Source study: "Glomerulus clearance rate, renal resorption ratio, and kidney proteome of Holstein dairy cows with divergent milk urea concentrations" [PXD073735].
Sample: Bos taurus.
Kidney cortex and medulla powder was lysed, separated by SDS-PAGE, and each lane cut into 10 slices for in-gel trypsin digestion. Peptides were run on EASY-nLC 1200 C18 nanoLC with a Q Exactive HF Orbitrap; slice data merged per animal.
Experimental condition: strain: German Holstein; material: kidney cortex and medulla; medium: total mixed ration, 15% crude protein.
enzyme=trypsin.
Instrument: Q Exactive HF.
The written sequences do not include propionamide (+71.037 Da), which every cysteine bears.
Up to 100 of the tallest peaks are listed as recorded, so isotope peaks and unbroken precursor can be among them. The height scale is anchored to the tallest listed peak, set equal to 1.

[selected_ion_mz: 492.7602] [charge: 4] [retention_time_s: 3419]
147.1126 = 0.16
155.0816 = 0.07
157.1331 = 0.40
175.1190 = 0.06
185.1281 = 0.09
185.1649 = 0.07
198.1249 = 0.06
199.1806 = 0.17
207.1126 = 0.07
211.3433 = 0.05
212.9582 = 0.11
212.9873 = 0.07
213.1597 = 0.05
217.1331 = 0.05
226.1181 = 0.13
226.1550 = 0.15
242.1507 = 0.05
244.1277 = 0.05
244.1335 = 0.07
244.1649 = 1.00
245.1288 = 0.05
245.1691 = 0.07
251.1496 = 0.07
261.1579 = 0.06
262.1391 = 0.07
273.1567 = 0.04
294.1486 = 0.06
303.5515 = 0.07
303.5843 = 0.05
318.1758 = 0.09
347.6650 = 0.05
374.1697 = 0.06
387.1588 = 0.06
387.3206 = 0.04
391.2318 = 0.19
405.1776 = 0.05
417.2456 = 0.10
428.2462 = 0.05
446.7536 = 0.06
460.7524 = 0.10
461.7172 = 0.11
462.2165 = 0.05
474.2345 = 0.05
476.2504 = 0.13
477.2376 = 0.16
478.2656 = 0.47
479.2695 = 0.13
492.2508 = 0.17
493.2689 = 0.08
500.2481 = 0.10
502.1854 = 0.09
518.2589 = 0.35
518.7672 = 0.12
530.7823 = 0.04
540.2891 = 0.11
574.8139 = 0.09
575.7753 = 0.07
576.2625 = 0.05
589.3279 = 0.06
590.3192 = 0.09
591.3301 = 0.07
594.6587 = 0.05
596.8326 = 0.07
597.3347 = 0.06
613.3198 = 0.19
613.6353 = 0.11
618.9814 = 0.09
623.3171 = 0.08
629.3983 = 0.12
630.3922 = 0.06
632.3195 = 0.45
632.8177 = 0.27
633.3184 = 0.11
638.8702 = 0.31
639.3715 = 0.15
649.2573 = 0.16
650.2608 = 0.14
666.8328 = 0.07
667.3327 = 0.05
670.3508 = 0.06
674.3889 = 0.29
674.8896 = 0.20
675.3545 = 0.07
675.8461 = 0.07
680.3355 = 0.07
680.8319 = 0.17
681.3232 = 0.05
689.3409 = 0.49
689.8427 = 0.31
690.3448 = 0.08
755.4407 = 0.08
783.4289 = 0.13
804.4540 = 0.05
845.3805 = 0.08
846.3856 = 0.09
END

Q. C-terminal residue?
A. The residue is lysine (K).

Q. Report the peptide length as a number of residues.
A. It contains 17 residues.

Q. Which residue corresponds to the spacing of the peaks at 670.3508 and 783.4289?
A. The observed gap, 113.0781, agrees with the residue mass of leucine or isoleucine (L/I), 113.0841.

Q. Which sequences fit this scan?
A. IIDRN[Deamidated]GIHDLDNISFPK 0.95

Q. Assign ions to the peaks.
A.
* 147.1126 = y1
* 199.1806 = a2
* 217.1331 = int(FP-CO)
* 226.1550 = y2-H2O
* 244.1649 = y2
* 245.1288 = int(FP)
* 245.1691 = y2 iso1
* 251.1496 = int(IH)
* 387.1588 = int(DRN[Deamidated])
* 391.2318 = y3
* 460.7524 = b8²⁺
* 478.2656 = y4
* 479.2695 = y4 iso1
* 500.2481 = int(IDRN[Deamidated])
* 518.2589 = b9²⁺
* 618.9814 = y16³⁺
* 623.3171 = b11-H2O²⁺
* 632.3195 = b11²⁺
* 632.8177 = b11²⁺ iso1
* 633.3184 = b11²⁺ iso2
* 670.3508 = b6
* 680.3355 = b12-H2O²⁺
* 680.8319 = b12-NH3²⁺
* 689.3409 = b12²⁺
* 689.8427 = b12²⁺ iso1
* 690.3448 = b12²⁺ iso2
* 755.4407 = a7
* 783.4289 = b7